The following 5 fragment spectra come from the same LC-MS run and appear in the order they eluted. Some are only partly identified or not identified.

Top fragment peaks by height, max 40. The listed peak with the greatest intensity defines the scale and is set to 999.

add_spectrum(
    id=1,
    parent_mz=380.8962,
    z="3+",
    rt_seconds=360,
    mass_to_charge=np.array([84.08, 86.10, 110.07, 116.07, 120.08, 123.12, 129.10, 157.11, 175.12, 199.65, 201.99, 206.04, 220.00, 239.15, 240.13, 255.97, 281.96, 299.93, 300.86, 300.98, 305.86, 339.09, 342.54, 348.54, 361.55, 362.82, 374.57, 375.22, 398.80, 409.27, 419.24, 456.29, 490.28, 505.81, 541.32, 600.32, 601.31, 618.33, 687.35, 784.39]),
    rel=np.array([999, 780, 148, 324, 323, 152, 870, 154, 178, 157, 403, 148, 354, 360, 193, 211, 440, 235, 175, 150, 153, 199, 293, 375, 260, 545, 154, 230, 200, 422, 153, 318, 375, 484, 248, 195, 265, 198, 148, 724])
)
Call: RRLPQAFRP (prob. 0.98)
Elemental formula: C51H85N19O11 | Protein's organism: Homo sapiens | Observed mass: 1139.667 Da | Residues the ladder does not order: L3-P4, F7-R8
Matched peaks:
imm(L/I): 86.10
y1+: 116.07
imm(F): 120.08
b2++: 157.11
precursor-NH3+++: 375.22
b3-NH3+: 409.27
y3+: 419.24
y4+: 490.28
internal-PQAFR: 600.32
y5-NH3+: 601.31
y5+: 618.33

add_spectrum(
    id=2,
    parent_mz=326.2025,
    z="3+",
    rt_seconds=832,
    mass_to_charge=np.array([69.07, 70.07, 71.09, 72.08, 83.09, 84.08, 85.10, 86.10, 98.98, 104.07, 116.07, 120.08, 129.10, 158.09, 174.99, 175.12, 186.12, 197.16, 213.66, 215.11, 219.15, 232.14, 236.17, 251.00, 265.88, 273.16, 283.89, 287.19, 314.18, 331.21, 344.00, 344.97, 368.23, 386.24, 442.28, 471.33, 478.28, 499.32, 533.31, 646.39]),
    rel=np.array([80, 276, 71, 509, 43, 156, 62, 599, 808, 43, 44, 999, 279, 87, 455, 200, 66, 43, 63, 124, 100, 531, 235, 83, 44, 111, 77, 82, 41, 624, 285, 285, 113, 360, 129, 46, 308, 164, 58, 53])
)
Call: SGKIIFVGR (prob. 0.99)
Elemental formula: C45H77N13O11 | Protein's organism: Homo sapiens | Observed mass: 975.586 Da | Residues the ladder does not order: S1-K3
Matched peaks:
imm(V): 72.08
imm(K-NH3): 84.08
imm(L/I): 86.10
imm(F): 120.08
y1-NH3+: 158.09
y1+: 175.12
internal-GK: 186.12
y2-NH3+: 215.11
y2+: 232.14
b3+: 273.16
y3-NH3+: 314.18
y3+: 331.21
b4-H2O+: 368.23
b4+: 386.24
a5+: 471.33
y4+: 478.28
b5+: 499.32
b6+: 646.39

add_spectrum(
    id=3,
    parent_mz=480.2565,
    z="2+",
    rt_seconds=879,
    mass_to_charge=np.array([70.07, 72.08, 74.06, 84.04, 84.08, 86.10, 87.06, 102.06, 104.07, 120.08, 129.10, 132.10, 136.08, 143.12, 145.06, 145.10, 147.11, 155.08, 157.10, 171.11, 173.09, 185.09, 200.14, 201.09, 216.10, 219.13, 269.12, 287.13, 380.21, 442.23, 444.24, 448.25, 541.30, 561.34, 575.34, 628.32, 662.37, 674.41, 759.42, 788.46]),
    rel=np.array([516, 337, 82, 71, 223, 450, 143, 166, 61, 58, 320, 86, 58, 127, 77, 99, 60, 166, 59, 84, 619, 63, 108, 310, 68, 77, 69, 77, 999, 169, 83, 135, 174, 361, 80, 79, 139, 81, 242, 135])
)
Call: AEPSEKVSL (prob. 0.90)
Elemental formula: C41H70N10O16 | Protein's organism: Homo sapiens | Observed mass: 958.498 Da | Residues the ladder does not order: A1-E2, E5-V7
Matched peaks:
imm(P): 70.07
imm(V): 72.08
imm(E-H2O): 84.04
imm(K-NH3): 84.08
imm(L/I): 86.10
imm(E): 102.06
y1+: 132.10
internal-PS-CO: 157.10
a2+: 173.09
internal-PS: 185.09
b2+: 201.09
y2+: 219.13
y7++: 380.21
internal-PSEK: 442.23
internal-SEKV: 444.24
internal-PSEKV: 541.30
y5+: 575.34
y6+: 662.37
y7+: 759.42

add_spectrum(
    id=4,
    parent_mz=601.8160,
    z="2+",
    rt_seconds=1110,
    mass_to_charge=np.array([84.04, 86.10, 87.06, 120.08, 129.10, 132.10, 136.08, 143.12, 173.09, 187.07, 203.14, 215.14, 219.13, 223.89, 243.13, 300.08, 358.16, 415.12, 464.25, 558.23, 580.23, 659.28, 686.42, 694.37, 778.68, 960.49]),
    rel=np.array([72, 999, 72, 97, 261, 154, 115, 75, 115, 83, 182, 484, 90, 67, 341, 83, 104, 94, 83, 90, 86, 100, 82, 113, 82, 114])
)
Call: LEDAETKNVAL (prob. 0.95)
Elemental formula: C51H87N13O20 | Protein's organism: Homo sapiens | Observed mass: 1201.617 Da | Residues the ladder does not order: L1-E2, A4-E5, K7-V9
Matched peaks:
imm(E-H2O): 84.04
imm(L/I): 86.10
imm(N): 87.06
y1+: 132.10
internal-DA: 187.07
y2+: 203.14
a2+: 215.14
b2+: 243.13
b3+: 358.16
b5+: 558.23
b6+: 659.28
y9+: 960.49

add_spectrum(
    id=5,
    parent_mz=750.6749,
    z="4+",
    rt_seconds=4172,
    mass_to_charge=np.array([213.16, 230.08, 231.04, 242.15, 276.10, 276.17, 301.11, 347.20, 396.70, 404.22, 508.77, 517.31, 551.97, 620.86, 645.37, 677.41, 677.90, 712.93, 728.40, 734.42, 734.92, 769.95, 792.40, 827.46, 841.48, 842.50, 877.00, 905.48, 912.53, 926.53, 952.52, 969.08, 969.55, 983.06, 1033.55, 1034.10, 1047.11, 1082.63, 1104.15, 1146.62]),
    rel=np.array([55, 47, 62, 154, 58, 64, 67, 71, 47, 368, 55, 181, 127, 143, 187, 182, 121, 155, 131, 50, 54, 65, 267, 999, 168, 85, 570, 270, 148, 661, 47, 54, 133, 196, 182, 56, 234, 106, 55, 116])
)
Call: unassigned
Observed mass: 2998.670 Da

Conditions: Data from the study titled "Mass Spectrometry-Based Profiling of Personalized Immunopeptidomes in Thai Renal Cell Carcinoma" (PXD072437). Taxon: Homo sapiens. Immunopeptidomes of renal cell carcinoma tumours from 13 patients were profiled to find tumour-specific HLA class I ligands and neoantigens. Patient exome sequencing gave personalised protein databases. Peptides were identified by database search and de novo sequencing, and each tumour's peptides were fractionated and run as a fraction series. Sample conditions: material: kidney tumour tissue; clinical group: renal cell carcinoma; extract: HLA class I immunopeptides (W6/32 immunoprecipitation); fraction: 1. No protease digestion was performed before the peptides were measured. Note that the instrument was Q Exactive HF.